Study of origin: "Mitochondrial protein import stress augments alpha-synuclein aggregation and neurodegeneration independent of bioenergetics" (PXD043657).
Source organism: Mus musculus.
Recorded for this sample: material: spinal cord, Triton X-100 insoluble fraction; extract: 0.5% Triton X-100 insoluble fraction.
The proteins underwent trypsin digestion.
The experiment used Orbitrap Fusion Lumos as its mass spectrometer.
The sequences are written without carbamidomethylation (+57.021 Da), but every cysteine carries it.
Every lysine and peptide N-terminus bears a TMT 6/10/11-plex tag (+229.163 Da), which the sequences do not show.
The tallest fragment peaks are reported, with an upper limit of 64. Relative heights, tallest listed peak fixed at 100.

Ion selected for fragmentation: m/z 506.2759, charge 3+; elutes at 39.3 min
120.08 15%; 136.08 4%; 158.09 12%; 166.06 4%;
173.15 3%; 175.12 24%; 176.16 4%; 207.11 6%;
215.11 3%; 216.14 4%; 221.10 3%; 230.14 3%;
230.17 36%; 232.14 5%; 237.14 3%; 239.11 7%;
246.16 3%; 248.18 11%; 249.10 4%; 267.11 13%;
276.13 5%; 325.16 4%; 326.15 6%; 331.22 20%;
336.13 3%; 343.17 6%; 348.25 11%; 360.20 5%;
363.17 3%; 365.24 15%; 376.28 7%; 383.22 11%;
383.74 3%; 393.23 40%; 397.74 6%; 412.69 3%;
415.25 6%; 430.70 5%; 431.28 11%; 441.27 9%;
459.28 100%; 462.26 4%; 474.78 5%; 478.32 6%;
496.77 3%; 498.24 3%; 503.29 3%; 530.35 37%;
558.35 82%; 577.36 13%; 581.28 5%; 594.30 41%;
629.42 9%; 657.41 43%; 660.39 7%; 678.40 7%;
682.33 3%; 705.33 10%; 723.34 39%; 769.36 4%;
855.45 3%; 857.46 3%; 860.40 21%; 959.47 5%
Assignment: TQVVHESFQGR (99%)
Mods: only the fixed ones
Molecular formula: C63[13C]4H106N19[15N]O20
Error: +4.1 ppm
Intensity explained: 73%
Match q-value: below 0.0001
From protein: Myelin-associated glycoprotein (Mag, P20917)
Location: 78-88
Residues whose order the peaks leave open: S7-F8
Peak labels: 175.12 [y1], 232.14 [y2], 360.20 [y3], 594.30 [y5], 723.34 [y6], 860.40 [y7], 430.70 [y7^2], 959.47 [y8], 331.22 [b1], 459.28 [b2], 558.35 [b3], 657.41 [b4], 397.74 [b5^2], 462.26 [b6^2], 158.09 [y1-NH3], 215.11 [y2-NH3], 343.17 [y3-NH3], 705.33 [y6-H2O], 441.27 [b2-H2O], 496.77 [b7-H2O^2], 431.28 [a2], 530.35 [a3], 629.42 [a4], 237.14 [int(VH)], 239.11 [int(HE-CO)], 249.10 [int(HE-H2O)], 267.11 [int(HE)], 276.13 [int(FQ)], 363.17 [int(SFQ)], 120.08 [imm F], 230.17 [tag ion]